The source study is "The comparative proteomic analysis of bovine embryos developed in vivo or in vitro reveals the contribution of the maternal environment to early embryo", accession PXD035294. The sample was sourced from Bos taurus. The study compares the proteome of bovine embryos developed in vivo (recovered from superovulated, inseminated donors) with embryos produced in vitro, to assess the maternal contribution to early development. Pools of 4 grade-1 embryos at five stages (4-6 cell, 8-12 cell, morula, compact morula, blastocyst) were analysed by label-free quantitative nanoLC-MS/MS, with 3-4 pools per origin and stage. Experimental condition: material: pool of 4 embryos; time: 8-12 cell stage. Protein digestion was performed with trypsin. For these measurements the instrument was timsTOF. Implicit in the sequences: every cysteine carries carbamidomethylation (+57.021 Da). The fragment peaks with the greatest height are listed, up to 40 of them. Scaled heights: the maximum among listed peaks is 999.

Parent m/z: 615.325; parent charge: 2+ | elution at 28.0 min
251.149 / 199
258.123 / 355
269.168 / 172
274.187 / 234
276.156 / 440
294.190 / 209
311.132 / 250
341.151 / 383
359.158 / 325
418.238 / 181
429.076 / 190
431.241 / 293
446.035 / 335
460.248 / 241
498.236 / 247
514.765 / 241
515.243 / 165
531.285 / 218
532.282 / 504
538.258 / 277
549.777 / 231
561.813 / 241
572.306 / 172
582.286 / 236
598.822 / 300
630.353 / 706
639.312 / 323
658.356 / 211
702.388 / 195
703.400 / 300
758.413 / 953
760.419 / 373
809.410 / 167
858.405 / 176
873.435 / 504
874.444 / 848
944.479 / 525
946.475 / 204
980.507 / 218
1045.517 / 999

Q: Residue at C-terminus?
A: The residue is arginine (R).

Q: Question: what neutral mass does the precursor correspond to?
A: That works out to 1228.635 Da: (m/z − 1.00728) × 2.

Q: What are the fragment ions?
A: 274.187: y(2) | 460.248: y(4) | 531.285: y(5) | 630.353: y(6) | 758.413: y(8) | 873.435: y(9) | 944.479: y(10) | 1045.517: y(11) | 549.777: y(12)-H2O²⁺ | 582.286: b(7)-H2O | 809.410: b(10)-H2O

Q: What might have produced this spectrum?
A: LATADGAVAGEVR
Probability: 0.99
Other candidates: nothing close

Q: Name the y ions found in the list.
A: y2, y4, y5, y6, y8, y9, y10 and y11.

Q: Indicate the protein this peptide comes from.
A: Angiopoietin like 6 (ANGPTL6, A0A3S5ZPN1), residues 82 to 94.